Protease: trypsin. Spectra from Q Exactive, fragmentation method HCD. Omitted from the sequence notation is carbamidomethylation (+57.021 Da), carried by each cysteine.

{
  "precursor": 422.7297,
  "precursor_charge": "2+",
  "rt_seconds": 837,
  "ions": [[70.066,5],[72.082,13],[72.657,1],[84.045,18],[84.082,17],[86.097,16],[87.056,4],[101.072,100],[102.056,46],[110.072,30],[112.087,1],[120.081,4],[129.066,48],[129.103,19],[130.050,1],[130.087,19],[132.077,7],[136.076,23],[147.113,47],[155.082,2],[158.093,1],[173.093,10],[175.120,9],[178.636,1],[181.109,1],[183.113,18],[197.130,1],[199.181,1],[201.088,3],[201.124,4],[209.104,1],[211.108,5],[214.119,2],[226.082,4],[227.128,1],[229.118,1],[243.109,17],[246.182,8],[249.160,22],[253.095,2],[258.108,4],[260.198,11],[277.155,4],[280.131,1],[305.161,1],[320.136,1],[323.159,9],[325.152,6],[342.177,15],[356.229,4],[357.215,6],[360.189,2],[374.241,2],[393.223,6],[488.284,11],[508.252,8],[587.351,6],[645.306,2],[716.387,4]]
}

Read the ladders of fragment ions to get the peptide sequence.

For precursor m/z 422.7297 and charge 2+: neutral mass 843.445 Da.

y fragments, read from the C-terminus, starting with one water and one proton (19.018):
y1 147.113: +128.095 = K
y2 246.182: +99.069 = V
y3 374.241: +128.059 = Q
y4 488.284: +114.043 = N
y5 587.351: +99.067 = V
Subtracting the last y ion from MH+: 257.10 = a gap (could be A + W, or C(+57.02) + P, or E + Q, in either order)

b ladder as read from the N-terminus, with a proton (1.007) as the base:
b(n) 129.066: +128.059 = a gap (could be Q, or A + G, in either order)
b(n) 258.108: +129.042 = E

Sequence with mass gaps: [128.059]EVNQVK.

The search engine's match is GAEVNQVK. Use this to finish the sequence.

GA weighs 128.059, for the gap of 128.059.
Calculated mass 843.445 Da; observed 843.445 Da.

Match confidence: 99%
Assigned peaks: 72.082 immonium V; 84.045 immonium E-H2O; 84.082 immonium K-NH3; 87.056 immonium N; 101.072 a2; 102.056 immonium E; 129.066 b2; 129.103 y1-H2O; 130.087 y1-NH3; 147.113 y1; 173.093 internal AE-CO; 201.088 internal AE; 201.124 internal EV-CO; 211.108 internal EV-H2O; 214.119 internal VN; 229.118 internal EV; 243.109 internal NQ; 246.182 y2; 258.108 b3; 342.177 internal VNQ; 356.229 y3-H2O; 357.215 y3-NH3; 374.241 y3; 488.284 y4; 587.351 y5